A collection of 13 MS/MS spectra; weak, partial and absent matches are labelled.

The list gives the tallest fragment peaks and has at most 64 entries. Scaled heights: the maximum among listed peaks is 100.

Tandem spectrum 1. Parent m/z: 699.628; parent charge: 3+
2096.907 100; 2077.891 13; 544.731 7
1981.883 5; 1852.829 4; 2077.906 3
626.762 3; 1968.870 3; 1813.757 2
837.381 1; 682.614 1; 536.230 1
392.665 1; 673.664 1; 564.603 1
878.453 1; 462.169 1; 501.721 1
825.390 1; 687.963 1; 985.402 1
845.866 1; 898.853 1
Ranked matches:
#1 (+57.02)-DEYERHNSYTC(+57.02)EATHK 15%
#2 DEYERH(+57.02)NSYTC(+57.02)EATHK 10%
#3 none of these 75%
Precursor neutral mass: 2095.862 Da
Peak labels for the first candidate: b8 2+ 544.73, b14-NH3 2+ 898.85

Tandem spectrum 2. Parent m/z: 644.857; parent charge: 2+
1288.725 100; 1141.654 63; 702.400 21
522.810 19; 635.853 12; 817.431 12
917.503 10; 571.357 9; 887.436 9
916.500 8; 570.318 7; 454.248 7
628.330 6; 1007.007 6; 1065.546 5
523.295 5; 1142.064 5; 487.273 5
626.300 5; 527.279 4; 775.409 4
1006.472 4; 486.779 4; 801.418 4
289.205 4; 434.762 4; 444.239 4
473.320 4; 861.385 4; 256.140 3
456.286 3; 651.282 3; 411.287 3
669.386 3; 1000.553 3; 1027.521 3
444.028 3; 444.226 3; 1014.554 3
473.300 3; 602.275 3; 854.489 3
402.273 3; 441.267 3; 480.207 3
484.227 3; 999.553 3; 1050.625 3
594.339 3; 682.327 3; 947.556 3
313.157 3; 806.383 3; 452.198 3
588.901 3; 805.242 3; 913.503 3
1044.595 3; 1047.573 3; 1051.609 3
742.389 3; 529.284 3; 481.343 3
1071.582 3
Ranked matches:
#1 FPKVDNWIAAK 99%
Explained intensity: 57% | Precursor neutral mass: 1287.699 Da | Order taken from the database: N6-W7, A10-K11
Peak labels: y4 402.27, y6 702.40, y7 817.43, y8 916.50, y9 1044.60, y9 2+ 522.81, y10 1141.65, b7 887.44, b7 2+ 444.23, b8 1000.55, b9 1071.58, b9-H2O 2+ 527.28, parent-H2O 2+ 635.85, parent 1288.73

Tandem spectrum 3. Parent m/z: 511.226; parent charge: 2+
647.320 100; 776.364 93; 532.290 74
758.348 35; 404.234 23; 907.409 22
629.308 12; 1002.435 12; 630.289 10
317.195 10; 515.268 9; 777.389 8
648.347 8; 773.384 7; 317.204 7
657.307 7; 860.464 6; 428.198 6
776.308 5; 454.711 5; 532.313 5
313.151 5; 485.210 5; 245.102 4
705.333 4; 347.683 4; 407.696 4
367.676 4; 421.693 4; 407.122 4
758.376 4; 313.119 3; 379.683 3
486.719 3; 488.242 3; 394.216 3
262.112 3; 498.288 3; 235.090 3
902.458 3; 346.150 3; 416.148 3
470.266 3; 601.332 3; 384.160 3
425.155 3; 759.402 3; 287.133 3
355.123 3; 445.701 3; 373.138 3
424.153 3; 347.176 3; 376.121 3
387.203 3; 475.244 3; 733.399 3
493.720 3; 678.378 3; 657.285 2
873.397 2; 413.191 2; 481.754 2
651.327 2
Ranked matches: unknown
Precursor neutral mass: 1020.437 Da

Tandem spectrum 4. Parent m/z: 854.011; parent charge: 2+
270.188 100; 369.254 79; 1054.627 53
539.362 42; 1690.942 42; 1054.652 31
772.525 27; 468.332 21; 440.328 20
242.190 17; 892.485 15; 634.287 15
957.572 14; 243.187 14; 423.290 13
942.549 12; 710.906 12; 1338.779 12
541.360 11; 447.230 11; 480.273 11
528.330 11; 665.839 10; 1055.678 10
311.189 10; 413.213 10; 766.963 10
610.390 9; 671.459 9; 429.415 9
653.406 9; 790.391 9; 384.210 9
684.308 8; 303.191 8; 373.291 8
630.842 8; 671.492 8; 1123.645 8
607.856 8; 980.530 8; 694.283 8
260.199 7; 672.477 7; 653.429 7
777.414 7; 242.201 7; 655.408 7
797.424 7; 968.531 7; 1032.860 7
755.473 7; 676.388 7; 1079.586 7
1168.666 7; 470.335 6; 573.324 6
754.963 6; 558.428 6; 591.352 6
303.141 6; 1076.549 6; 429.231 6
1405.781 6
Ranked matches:
#1 (+57.02)-VLVVANPANTNALILK 40%
#2 none of these 60%
Precursor neutral mass: 1706.007 Da
Peak labels: y2 260.20, y6 671.46, y9 957.57, y10 1054.63, y11 1168.67, y13 1338.78, b2 270.19, b3 369.25, b5 539.36, b6 653.41, y7-NH3 755.47, y14-NH3 2+ 710.91, y15-H2O 2+ 766.96, a2 242.19

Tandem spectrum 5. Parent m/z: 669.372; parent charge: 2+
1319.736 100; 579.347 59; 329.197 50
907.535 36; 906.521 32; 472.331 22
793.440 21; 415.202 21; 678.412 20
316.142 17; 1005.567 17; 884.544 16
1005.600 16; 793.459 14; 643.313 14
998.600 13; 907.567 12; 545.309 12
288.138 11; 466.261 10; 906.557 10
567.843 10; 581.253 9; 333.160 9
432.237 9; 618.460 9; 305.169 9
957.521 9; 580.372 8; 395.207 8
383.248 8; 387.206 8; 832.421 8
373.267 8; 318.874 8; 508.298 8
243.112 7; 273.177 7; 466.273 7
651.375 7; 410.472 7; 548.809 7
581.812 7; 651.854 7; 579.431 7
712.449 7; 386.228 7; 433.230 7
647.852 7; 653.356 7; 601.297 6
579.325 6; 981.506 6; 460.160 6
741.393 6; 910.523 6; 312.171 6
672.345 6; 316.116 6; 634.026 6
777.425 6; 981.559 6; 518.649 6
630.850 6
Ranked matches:
#1 (+57.02)-QFVIDVLHPGR 60%
#2 none of these 40%
Precursor neutral mass: 1336.729 Da
Peak labels: y3 329.20, y4 466.26, y5 579.35, y6 678.41, y7 793.44, y8 906.52, y9 1005.60, b2 333.16, b3 432.24, b4 545.31, y3-NH3 312.17, b3-NH3 415.20, b5-NH3 643.31, b6-H2O 741.39, a2 305.17

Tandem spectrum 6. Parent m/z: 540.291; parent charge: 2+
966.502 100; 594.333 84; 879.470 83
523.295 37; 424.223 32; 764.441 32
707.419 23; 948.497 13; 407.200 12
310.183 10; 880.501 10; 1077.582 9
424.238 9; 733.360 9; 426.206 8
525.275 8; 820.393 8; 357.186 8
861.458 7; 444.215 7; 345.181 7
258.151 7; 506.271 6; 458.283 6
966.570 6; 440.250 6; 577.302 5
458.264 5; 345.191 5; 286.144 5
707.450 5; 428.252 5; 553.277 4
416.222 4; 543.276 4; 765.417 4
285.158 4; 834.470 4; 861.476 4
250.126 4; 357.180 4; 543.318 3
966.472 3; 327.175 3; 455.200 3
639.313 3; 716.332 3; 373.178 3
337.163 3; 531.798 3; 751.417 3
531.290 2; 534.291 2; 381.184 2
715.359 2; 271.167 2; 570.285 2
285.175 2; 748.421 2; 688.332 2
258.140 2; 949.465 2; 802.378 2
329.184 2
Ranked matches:
#1 LSN(+0.98)GIAVNYK 99%
Explained intensity: 69% | Precursor neutral mass: 1078.567 Da | Order taken from the database: Y9-K10
Peak labels: y2 310.18, y3 424.22, y4 523.30, y5 594.33, y6 707.42, y7 764.44, y8 879.47, y9 966.50, b4 373.18, y3-NH3 407.20, y4-NH3 506.27, y5-NH3 577.30, y9-H2O 948.50, a4 345.18, parent-H2O 2+ 531.29, AVN internal 285.16, N(+0.98)GI internal 286.14, N(+0.98)GIA internal 357.18

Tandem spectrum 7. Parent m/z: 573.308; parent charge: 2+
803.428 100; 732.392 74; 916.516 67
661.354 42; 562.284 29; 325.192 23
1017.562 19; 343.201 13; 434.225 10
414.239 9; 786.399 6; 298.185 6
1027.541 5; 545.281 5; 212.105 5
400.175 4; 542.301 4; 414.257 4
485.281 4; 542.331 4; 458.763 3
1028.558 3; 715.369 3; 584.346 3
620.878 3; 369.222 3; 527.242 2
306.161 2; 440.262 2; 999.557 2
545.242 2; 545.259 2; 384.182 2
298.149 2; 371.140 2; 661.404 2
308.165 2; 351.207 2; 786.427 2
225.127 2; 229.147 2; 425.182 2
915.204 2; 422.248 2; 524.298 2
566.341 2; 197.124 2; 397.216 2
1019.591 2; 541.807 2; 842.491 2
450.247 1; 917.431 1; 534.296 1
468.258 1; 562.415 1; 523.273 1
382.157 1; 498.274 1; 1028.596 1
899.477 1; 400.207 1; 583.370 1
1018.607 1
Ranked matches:
#1 (+57.02)-ATLAAVQQMR 80%
#2 none of these 20%
Precursor neutral mass: 1144.601 Da
Peak labels: y2 306.16, y3 434.23, y4 562.28, y5 661.35, y6 732.39, y7 803.43, y8 916.52, y8 2+ 458.76, y9 1017.56, b3 343.20, b4 414.24, b5 485.28, b6 584.35, y4-NH3 545.26, y6-NH3 715.37, y7-NH3 786.40, y8-NH3 899.48, y8-NH3 2+ 450.25, y9-H2O 999.56, b2-H2O 212.11, b3-H2O 325.19, b6-H2O 566.34

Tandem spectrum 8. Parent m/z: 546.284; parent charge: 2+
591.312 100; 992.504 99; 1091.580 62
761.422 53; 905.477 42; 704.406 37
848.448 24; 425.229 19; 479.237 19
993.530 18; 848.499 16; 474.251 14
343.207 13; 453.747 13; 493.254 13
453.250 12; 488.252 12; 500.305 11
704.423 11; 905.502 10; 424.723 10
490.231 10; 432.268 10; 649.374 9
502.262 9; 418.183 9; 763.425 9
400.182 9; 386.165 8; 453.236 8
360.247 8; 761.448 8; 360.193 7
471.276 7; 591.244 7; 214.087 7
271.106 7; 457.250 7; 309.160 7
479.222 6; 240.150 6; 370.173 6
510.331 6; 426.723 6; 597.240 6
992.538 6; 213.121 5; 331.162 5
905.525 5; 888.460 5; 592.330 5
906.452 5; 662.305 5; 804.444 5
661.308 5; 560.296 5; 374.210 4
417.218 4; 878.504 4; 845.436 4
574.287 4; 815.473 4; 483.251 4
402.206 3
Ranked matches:
#1 VSGSGIC(+57.02)AK(+57.02)R 75%
#2 none of these 25%
Precursor neutral mass: 1090.553 Da
Peak labels: y4 591.31, y5 704.41, y6 761.42, y7 848.45, y7 2+ 424.72, y8 905.48, y8 2+ 453.24, y9 992.50, b4 331.16, b7 661.31, y2-NH3 343.21, y4-NH3 574.29, y8-NH3 888.46, b5-H2O 370.17, b6-H2O 483.25, parent 1091.58, SGIC(+57.02) internal 418.18

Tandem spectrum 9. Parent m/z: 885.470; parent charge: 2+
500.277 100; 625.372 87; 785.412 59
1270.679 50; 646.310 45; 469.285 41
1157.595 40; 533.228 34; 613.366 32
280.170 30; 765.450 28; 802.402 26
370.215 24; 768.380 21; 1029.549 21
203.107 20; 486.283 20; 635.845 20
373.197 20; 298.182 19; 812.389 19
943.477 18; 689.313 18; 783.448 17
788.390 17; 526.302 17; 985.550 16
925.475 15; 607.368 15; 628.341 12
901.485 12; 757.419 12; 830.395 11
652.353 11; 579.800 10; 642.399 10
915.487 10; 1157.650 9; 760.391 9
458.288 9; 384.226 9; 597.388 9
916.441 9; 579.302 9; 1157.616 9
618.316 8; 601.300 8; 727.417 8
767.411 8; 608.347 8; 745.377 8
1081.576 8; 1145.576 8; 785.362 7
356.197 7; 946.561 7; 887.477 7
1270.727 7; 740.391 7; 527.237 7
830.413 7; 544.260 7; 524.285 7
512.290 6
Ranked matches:
#1 IQQVGVC(+57.02)PFQIPSIPS 90%
Explained intensity: 54% | Precursor neutral mass: 1768.925 Da | Order taken from the database: I1-Q3, P8-F9, P12-I14, P15-S16
Peak labels: y2 203.11, y5 500.28, y6 613.37, y9 985.55, y10 1145.58, b3 370.22, b4 469.29, b5 526.30, b6 625.37, b7 785.41, b9 1029.55, b10 1157.60, b11 1270.68, y3-H2O 298.18, b6-H2O 607.37, b6-NH3 608.35, b7-H2O 767.41, b7-NH3 768.38, a7 757.42, QQV internal 356.20, C(+57.02)PFQ internal 533.23

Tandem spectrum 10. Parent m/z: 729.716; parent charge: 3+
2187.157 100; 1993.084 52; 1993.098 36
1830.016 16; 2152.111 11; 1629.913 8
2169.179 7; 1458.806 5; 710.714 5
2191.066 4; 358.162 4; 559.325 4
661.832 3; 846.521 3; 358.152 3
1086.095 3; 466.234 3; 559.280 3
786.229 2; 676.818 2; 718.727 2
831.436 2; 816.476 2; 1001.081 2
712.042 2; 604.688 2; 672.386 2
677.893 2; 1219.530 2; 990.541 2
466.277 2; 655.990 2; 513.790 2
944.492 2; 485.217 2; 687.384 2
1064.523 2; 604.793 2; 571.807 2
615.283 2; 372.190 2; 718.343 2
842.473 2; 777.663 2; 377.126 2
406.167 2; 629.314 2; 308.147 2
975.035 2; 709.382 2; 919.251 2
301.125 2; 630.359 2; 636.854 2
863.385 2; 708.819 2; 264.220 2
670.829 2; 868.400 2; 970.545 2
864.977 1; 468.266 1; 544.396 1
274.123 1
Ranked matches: unknown
Precursor neutral mass: 2186.126 Da

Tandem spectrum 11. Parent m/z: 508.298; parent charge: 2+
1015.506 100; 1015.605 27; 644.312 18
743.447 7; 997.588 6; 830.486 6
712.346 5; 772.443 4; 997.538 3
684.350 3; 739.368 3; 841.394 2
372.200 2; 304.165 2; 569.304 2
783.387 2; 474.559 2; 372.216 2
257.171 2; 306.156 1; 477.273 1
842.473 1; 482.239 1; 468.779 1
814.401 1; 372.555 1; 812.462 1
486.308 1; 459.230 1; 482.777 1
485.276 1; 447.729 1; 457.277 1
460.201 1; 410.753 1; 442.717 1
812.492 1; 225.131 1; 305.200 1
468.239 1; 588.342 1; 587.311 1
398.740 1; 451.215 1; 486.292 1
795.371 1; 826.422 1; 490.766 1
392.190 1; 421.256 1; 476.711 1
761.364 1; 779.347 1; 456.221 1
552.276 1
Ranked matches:
#1 K(+57.02)SSGIGGKPK 25%
#2 (+57.02)-KSSGIGGKPK 10%
#3 none of these 65%
Precursor neutral mass: 1014.581 Da
Peak labels for the first candidate: y5 486.31, y8 743.45, y9 830.49, b6 587.31, b8 772.44, y9-H2O 812.46, b6-H2O 569.30, parent 1015.61

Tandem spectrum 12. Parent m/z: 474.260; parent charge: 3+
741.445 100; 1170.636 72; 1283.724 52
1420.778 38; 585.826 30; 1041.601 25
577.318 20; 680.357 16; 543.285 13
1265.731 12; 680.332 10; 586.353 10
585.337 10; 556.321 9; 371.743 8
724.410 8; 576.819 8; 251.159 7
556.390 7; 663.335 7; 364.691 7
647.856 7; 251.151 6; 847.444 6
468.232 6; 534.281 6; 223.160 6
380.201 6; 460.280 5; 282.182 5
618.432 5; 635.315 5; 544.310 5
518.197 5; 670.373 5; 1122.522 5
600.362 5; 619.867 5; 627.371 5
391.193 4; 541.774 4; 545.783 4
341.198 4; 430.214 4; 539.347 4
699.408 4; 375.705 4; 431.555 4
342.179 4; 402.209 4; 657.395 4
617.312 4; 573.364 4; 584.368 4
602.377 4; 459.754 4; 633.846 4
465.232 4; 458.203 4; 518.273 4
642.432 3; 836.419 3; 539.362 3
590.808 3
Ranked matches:
#1 HIEK(+57.02)DPALERR 30%
#2 HIEKD(+57.02)PALERR 10%
#3 none of these 60%
Precursor neutral mass: 1419.758 Da
Peak labels for the first candidate: y4 573.36, y6 741.45, y8 1041.60, y9 1170.64, y9 2+ 585.83, y10 1283.72, b2 251.15, b3 380.20, b5 680.33, b9 2+ 545.78, y4-NH3 556.32, y5-NH3 627.37, y6-NH3 724.41, y9-H2O 2+ 576.82, y9-NH3 2+ 577.32, y10-H2O 1265.73, y10-NH3 2+ 633.85, a2 223.16, parent 1420.78, IEK(+57.02)D internal 543.29

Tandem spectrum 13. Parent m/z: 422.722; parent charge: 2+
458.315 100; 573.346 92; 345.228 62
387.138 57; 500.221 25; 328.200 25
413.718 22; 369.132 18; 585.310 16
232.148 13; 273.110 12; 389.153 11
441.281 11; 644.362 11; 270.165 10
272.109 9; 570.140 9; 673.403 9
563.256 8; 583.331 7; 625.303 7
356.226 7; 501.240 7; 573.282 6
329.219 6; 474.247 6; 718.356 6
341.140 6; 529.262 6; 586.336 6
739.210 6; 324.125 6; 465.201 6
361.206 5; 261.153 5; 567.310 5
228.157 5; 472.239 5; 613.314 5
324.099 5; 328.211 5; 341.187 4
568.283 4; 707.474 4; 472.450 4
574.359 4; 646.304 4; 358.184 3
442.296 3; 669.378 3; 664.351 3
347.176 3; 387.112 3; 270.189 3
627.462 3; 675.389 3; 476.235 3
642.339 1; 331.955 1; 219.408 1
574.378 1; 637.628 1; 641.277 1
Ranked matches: no peptide assigned
Precursor neutral mass: 843.429 Da

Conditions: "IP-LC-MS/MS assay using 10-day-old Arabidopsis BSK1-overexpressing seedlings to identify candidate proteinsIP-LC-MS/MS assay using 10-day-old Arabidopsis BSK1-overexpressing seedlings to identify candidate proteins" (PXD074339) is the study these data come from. Source species: Arabidopsis thaliana. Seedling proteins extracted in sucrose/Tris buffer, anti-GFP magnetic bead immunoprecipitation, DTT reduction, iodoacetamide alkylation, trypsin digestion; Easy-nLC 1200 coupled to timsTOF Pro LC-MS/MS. Experimental condition: material: seedlings; time: 10 days; extract: anti-GFP immunoprecipitation. The enzyme used for digestion was trypsin. Instrument and fragmentation method: timsTOF Pro, CID.